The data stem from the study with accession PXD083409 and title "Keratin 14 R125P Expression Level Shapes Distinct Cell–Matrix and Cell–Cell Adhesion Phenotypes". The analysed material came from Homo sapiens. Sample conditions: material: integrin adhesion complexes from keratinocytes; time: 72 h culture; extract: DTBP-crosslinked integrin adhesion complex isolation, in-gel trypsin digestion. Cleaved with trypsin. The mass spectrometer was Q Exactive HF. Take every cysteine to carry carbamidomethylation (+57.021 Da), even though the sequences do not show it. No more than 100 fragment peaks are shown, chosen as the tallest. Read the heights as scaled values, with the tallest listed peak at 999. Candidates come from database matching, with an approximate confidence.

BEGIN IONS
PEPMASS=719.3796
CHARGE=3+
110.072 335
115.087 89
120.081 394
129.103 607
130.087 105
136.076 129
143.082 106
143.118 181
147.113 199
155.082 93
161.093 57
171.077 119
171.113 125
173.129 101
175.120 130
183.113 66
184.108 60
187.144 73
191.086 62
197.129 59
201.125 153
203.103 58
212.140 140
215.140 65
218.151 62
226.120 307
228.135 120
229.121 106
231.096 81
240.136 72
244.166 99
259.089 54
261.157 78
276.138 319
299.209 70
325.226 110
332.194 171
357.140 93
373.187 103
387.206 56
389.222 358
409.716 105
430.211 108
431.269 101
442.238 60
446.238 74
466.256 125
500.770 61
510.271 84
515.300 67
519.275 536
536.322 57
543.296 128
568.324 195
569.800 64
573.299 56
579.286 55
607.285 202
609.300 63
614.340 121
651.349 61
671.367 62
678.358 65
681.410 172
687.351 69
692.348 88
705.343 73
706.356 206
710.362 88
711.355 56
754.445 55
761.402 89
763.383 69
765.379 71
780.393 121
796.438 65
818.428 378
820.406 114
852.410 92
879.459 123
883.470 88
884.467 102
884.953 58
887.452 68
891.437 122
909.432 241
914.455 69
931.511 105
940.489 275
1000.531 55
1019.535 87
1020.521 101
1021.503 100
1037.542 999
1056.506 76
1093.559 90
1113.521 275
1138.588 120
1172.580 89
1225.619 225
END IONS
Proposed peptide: M(+15.99)KLPQFGISTPGSDLHVNAK (prob. 0.99)
Modifications: oxidation on M1
Chemical formula: C95H154N26O29S
Error: +3.4 ppm
Matched intensity: 65%
Cleavages seen: 17 of 19
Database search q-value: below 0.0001
Source protein: Neuroblast differentiation-associated protein AHNAK (AHNAK, Q09666)
Precursor neutral mass: 2155.117 Da
Assigned peaks: 110.072 = imm. H, 120.081 = imm. F, 129.103 = y1-H2O, 130.087 = y1-NH3, 143.118 = int GI-CO, 147.113 = y1, 155.082 = int PG, 171.113 = int GI, 201.125 = y2-NH3, 212.140 = b2-CH4SO, 218.151 = y2, 226.120 = int PQ, 229.121 = int DL, 276.138 = b2, 325.226 = b3-CH4SO, 332.194 = y3, 357.140 = int PGSD, 373.187 = int PQF, 389.222 = b3, 409.716 = b7(2+), 430.211 = int PQFG, 431.269 = y4, 442.238 = y8(2+), 466.256 = b8(2+), 500.770 = b9-H2O(2+), 510.271 = y10-H2O(2+), 519.275 = y10(2+), 543.296 = int PQFGI, 568.324 = y5, 569.800 = y11(2+), 607.285 = int PGSDLH, 614.340 = b5, 681.410 = y6, 761.402 = b6, 763.383 = y15-NH3(2+), 796.438 = y7, 818.428 = b7, 883.470 = y8, 884.467 = y17(2+), 931.511 = b8, 940.489 = y9, 1000.531 = b9-H2O, 1019.535 = y10-H2O, 1020.521 = y10-NH3, 1037.542 = y10, 1138.588 = y11, 1225.619 = y12